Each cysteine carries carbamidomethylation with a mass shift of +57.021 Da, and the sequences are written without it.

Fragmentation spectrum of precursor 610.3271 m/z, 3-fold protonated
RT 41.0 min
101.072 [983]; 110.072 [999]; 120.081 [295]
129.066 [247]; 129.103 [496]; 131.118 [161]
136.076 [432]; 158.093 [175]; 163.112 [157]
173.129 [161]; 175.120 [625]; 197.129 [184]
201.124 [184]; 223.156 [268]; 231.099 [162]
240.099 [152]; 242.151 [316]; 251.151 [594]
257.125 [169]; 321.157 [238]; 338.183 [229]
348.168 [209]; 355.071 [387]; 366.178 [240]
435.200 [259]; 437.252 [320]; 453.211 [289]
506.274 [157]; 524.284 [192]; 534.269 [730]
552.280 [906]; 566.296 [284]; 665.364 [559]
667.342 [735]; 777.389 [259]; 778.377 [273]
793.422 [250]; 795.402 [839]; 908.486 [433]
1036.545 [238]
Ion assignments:
y1 +R	175.120
y2 +Y	338.183
y3 +V	437.252
y4 +E	566.296
y5 +T	667.342
y6 +Q	795.402
y7 +L	908.486
y8 +Q	1036.545
b2 +HL	251.151
b3 +D	366.178
b4 +S	453.211
b5 +V	552.280
b6 +L	665.364
b7 +Q	793.422
y1-NH3	158.093
y2-NH3	321.157
y6-H2O	777.389
y6-NH3	778.377
b3-H2O	348.168
b4-H2O	435.200
b5-H2O	534.269
a2	223.156
a5	524.284
int(TE)	231.099
int(LQ)	242.151
int(QQ)	257.125
Q immonium	101.072
H immonium	110.072
Y immonium	136.076
Suggested sequence: HLDSVLQQLQTEVYR
Assignment confidence: very high, 99%
Elemental formula: C80H129N23O26
Precursor error: +6.3 ppm
Explained intensity: 83%
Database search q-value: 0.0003
Measured neutral mass: 1827.959 Da
Stretches of unproven order: H1-L2

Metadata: In terms of species, the sample is from Equus caballus. Recorded for this sample: material: synovial fluid; extract: native (no depletion). Enzyme: trypsin. What were the spectra measured on? Q Exactive.